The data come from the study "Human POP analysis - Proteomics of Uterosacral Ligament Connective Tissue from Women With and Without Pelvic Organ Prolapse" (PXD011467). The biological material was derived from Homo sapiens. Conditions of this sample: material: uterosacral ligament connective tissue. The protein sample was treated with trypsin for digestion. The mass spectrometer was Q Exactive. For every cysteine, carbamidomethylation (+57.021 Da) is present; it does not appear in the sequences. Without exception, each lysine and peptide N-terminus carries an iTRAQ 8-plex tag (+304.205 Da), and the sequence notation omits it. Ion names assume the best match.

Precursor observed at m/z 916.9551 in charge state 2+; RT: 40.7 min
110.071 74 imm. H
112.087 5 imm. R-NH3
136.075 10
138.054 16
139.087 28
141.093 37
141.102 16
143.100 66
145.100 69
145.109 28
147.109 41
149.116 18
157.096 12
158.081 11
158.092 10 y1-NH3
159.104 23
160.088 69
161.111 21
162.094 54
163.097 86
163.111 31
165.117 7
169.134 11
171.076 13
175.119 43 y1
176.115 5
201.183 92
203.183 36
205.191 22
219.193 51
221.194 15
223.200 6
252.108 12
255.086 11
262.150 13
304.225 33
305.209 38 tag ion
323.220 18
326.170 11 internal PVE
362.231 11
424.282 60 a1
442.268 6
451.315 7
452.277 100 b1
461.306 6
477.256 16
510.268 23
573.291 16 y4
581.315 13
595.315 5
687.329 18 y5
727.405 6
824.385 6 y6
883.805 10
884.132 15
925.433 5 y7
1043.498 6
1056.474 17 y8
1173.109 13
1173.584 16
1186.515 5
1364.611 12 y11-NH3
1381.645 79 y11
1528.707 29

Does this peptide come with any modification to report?
Negative.

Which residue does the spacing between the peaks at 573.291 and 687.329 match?
The peaks are 114.038 apart, matching asparagine (N) with residue mass 114.043.

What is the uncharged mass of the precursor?
Evaluating 2 × (m/z − 1.00728) gives 1831.896 Da.

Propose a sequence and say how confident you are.
* FPVEMTHNHNFR (99%)

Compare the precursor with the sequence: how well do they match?
Error in ppm: -7.5 (calculated m/z 916.9620).